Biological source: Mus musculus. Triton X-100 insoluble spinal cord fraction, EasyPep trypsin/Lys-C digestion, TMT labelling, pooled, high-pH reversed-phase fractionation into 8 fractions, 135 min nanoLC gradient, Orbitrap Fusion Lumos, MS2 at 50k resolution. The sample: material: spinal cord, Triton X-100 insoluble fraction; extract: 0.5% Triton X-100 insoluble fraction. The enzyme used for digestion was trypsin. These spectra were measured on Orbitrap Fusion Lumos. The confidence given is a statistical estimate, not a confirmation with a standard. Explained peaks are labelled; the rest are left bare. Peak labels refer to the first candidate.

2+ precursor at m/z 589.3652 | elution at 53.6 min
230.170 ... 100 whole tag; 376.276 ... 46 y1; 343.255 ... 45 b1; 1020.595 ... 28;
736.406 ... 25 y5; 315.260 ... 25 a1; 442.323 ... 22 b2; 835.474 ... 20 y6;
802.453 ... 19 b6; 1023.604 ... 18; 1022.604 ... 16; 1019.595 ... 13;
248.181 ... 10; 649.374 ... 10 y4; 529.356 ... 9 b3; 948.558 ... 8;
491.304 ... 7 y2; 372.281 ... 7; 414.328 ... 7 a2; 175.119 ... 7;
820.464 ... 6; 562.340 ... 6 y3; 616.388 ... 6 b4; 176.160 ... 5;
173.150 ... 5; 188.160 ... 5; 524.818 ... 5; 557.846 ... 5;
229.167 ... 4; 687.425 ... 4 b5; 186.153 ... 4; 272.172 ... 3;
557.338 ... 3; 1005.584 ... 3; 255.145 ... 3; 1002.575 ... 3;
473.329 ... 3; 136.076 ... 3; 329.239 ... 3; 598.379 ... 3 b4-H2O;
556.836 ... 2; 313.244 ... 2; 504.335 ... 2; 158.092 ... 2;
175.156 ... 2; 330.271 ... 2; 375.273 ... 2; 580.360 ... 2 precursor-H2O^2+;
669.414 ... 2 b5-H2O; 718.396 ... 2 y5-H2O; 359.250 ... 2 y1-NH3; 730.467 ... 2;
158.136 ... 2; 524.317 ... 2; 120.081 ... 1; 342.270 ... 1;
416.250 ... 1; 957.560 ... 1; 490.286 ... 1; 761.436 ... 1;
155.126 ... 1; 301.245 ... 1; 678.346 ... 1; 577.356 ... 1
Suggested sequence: (tmt)-LVSSADK(tmt) [confident]
PTMs: a TMT 6/10/11-plex tag on the N-terminus and a TMT 6/10/11-plex tag on K7
Mass error: +3.3 ppm
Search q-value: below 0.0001
Observed mass: 1176.716 Da